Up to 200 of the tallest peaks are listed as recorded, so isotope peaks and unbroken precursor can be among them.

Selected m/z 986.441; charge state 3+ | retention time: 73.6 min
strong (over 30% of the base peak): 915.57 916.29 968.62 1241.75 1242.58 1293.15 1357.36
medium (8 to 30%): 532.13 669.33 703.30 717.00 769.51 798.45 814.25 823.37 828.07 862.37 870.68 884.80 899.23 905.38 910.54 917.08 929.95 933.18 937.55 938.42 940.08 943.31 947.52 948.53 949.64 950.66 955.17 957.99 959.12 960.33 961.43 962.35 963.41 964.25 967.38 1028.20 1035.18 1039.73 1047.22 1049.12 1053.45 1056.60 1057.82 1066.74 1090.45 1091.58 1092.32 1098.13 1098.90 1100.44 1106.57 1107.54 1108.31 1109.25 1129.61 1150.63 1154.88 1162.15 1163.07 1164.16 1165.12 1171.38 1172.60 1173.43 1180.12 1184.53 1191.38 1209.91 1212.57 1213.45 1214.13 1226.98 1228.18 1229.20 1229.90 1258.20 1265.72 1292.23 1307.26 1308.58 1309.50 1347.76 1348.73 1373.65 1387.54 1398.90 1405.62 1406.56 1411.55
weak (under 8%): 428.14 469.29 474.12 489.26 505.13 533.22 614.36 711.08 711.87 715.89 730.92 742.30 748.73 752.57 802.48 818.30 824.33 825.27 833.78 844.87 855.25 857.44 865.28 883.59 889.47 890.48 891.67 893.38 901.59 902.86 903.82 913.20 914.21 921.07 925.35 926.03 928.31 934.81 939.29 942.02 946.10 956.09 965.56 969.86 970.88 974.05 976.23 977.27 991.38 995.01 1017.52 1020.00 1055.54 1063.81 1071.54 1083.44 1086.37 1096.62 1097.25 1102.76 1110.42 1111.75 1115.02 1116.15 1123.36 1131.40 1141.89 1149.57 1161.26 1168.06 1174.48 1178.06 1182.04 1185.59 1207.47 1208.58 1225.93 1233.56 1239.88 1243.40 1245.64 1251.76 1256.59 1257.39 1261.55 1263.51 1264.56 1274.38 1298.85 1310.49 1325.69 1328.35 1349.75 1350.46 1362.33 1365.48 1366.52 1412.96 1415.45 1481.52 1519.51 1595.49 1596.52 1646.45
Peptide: LMQQLQDLEECREELDADEYEETK
Chance of being right: 99%
Lower-ranked matches: nothing close
Modifications: none
Monoisotopic mass: 2956.2954 Da
Bond coverage: 9 of 23
Order taken from the database: L1-M2, L8-E14, L15-D18, Y20-K24
Ion assignments:
- 614.36: b5
- 669.33: y5
- 742.30: b6
- 798.45: y6
- 857.44: b7
- 929.95: y15(2+) or b15(2+)
- 967.38: y8-NH3
- 1172.60: y19(2+)
- 1212.57: y10
- 1213.45: y10 M+1
- 1229.20: y20(2+)
- 1293.15: y21(2+)
- 1357.36: y22(2+)

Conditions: The digesting enzyme was trypsin. Acquired with CID fragmentation. Low-resolution MS/MS; allow 0.5 m/z on fragment masses.